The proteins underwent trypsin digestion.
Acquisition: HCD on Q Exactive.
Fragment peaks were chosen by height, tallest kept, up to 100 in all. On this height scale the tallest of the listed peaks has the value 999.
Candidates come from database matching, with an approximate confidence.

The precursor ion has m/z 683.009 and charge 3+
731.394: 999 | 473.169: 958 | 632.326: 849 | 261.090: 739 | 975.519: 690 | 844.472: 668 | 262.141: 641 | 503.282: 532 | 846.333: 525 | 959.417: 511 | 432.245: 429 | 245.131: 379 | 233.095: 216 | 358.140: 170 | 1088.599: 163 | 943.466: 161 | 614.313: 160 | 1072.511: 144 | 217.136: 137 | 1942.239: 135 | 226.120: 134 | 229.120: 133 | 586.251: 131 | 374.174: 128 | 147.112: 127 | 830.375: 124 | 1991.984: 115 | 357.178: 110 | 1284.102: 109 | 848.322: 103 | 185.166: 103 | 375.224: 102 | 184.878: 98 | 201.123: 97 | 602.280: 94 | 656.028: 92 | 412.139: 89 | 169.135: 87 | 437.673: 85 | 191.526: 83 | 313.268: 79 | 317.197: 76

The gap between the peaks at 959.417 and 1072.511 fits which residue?
Observed difference: 113.094. Matching residue: leucine or isoleucine (L/I). Residue mass: 113.084.

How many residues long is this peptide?
Number of residues: 18.

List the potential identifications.
1. MELPMEDILMLVEAGIDK (99%)

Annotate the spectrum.
y7+	731.394
internal-PMED	473.169
y6+	632.326
b2+	261.090
y9+	975.519
y8+	844.472
y2+	262.141
y5+	503.282
b7+	846.333
b8+	959.417
y4+	432.245
internal-LM	245.131
a2+	233.095
internal-PME	358.140
y10+	1088.599
y6-H2O+	614.313
b9+	1072.511
internal-LM-CO	217.136
internal-DI	229.120
internal-PMEDI	586.251
b3+	374.174
y1+	147.112
internal-VEAG	357.178
y3+	375.224
internal-DI-CO	201.123